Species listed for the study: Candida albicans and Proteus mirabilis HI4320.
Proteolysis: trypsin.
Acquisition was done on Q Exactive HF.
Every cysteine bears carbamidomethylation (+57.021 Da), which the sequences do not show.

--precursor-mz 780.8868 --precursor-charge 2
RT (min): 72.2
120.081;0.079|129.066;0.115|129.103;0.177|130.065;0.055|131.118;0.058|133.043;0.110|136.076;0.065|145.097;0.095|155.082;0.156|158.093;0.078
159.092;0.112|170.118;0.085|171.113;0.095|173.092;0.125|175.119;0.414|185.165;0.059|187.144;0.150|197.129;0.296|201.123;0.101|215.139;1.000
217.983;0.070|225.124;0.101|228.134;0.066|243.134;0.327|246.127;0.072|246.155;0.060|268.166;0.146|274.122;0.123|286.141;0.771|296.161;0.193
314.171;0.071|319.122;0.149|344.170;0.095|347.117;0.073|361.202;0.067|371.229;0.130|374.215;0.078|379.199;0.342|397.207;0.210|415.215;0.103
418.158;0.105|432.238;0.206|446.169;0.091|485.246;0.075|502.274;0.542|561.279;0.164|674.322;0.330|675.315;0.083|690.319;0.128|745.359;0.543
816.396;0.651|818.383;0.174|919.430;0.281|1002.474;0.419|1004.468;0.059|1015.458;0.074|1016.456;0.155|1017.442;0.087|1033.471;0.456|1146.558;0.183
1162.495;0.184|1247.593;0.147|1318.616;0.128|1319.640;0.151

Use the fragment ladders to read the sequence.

A neutral mass of 1559.759 Da follows from the precursor at m/z 780.8868 with charge 2+.

Take water plus a proton (19.018) as the start and read the y series from the C-terminus:
y1 175.119: +156.101 = R
y2 361.202: +186.083 = W
y3 432.238: +71.036 = A
y4 561.279: +129.041 = E
y5 690.319: +129.040 = E
y6 818.383: +128.064 = Q
y7 919.430: +101.047 = T
y8 1033.471: +114.041 = N
y9 1146.558: +113.087 = L/I
y10 1247.593: +101.035 = T
The gap from the last y ion to the whole peptide (MH+) is 313.17, which corresponds to an unread stretch

Reading the b ions from the N-terminus, with a proton (1.007) as the start:
b2 243.134: +242.127 = a gap that could be E + L/I, or K + N
b3 314.171: +71.037 = A
b4 415.215: +101.044 = T

Reading, N- to C-terminus: <gap 242.127>ATLNTQEEAWR (unresolved stretches are given as masses). L is written for L/I.

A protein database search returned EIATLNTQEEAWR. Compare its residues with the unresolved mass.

EI weighs 242.127, for the gap of 242.127.
The whole peptide comes to 1559.758 Da, against 1559.759 measured.

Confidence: confident
Peak labels: 175.119 is y1 | 361.202 is y2 | 432.238 is y3 | 561.279 is y4 | 690.319 is y5 | 818.383 is y6 | 919.430 is y7 | 1033.471 is y8 | 1146.558 is y9 | 1247.593 is y10 | 243.134 is b2 | 314.171 is b3 | 415.215 is b4 | 158.093 is y1-NH3 | 344.170 is y2-NH3 | 1015.458 is y8-H2O | 1016.456 is y8-NH3 | 225.124 is b2-H2O | 296.161 is b3-H2O | 397.207 is b4-H2O | 215.139 is a2 | 145.097 is AT-CO internal | 155.082 is AT-H2O internal | 173.092 is AT internal | 228.134 is LN internal | 159.092 is Imm-W
Looks chimeric with: IGDLCWAAGDQQAR, charge 2, m/z 780.86; its peaks: 171.113 is b2 | 246.155 is y2 | 286.141 is b3 | 374.215 is y3 | 502.274 is y4 | 674.322 is y6 | 745.359 is y7 | 816.396 is y8 | 1002.474 is y9